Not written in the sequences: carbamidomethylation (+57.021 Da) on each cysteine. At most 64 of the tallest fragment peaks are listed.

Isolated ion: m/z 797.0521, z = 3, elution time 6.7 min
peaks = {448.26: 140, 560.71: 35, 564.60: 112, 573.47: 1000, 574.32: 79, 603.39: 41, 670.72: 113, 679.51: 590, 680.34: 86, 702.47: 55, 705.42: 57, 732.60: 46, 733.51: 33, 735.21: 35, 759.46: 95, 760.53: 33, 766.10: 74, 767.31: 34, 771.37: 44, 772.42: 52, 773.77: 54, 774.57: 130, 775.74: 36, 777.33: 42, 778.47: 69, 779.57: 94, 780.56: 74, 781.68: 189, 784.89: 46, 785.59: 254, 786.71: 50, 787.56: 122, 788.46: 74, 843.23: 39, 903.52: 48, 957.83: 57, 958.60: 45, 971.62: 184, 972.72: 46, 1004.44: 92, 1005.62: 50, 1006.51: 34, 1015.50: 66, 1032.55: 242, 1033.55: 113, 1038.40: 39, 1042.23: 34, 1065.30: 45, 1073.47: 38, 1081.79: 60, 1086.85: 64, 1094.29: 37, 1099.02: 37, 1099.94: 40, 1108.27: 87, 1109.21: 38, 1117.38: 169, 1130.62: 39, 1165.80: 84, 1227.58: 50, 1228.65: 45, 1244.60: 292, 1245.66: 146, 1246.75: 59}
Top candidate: RASSGSGVSNEPDAVNRQESVSR
Match probability: 0.99
Elemental formula: C93H157N35O39
Monoisotopic mass: 2388.1378 Da
Error: -1.4 ppm
Bonds covered: 9 of 22
Source protein: Uncharacterized protein (Tb05.1P6.850, Q57ZP1)
Location: 603-625
Taxon: Trypanosoma brucei
Precursor neutral mass: 2388.134 Da
Order taken from the database: S3-G7, S9-N10, P12-D13, A14-R17, Q18-E19, S20-R23
Interpreted peaks: 448.26 (y4); 573.47 (y10(2+)); 603.39 (b7); 679.51 (y12(2+)); 702.47 (b8); 705.42 (y6); 771.37 (b9-H2O); 772.42 (b9-NH3); 903.52 (b10); 971.62 (b19(2+)); 1032.55 (b11); 1033.55 (b11 13C); 1081.79 (y21(2+)); 1108.27 (b22(2+) or y22-H2O(2+)); 1117.38 (y22(2+)); 1244.60 (b13); 1245.66 (b13 13C)

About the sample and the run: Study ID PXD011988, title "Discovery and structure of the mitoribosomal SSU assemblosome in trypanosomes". The sample under study is from Trypanosoma brucei brucei TREU927. Recorded for this sample: strain: TREU927; material: affinity-purified mitoribosomal small subunit assembly intermediate. The protease used was trypsin. Measurements were performed with LTQ Orbitrap Elite as the instrument. Fragment masses are of low resolution, good to about 0.5 m/z.